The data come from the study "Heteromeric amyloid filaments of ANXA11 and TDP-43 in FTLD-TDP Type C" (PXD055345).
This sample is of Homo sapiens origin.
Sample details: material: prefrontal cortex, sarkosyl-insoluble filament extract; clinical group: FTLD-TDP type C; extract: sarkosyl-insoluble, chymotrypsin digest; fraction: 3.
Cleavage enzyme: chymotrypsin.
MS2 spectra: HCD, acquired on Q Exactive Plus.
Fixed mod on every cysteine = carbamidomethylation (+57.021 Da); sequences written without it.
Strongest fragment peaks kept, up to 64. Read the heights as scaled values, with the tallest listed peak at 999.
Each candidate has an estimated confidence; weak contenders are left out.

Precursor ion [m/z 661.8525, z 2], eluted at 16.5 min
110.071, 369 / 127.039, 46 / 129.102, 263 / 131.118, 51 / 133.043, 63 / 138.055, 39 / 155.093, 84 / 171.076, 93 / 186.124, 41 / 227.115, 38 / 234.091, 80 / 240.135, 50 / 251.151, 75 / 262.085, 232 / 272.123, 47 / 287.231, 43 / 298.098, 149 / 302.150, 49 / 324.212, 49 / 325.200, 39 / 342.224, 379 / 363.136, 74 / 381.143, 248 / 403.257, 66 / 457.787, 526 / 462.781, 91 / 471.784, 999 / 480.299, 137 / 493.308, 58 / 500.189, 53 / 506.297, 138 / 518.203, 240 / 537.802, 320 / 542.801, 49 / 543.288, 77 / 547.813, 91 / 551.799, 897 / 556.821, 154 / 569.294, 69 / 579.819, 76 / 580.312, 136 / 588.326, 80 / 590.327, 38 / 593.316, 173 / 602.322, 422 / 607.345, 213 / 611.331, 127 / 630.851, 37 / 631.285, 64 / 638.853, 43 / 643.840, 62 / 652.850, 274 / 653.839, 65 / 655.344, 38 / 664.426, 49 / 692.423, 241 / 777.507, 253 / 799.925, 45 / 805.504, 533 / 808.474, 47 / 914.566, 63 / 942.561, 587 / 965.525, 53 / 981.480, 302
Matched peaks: 110.071 = immonium H; 133.043 = immonium C(cam); 186.124 = b2; 234.091 = internal CT-CO; 251.151 = internal LH; 262.085 = internal CT; 298.098 = internal HC; 324.212 = b3-H2O; 325.200 = b3-NH3; 342.224 = b3; 363.136 = y3-H2O; 381.143 = y3; 403.257 = b8^2; 462.781 = b9-H2O^2; 471.784 = b9^2; 500.189 = y4-H2O; 518.203 = y4; 543.288 = b10-NH3^2; 551.799 = b10^2; 569.294 = y10^2; 593.316 = b11-H2O^2; 602.322 = b11^2; 631.285 = y5; 652.850 = parent-H2O^2; 664.426 = a7; 692.423 = b7; 777.507 = a8; 805.504 = b8; 914.566 = a9; 942.561 = b9; 981.480 = y9
Best candidate: GKRPPGVLHCTT [99%]
Theoretical neutral mass: 1321.6925 Da
Mass error: -1.5 ppm
Matched intensity: 68%
Source protein: 2',3'-cyclic-nucleotide 3'-phosphodiesterase (CNP, P09543)
Position in protein: 243-254
Taxon: Homo sapiens
Observed mass: 1321.690 Da
Cleavage: one end was not made by the enzyme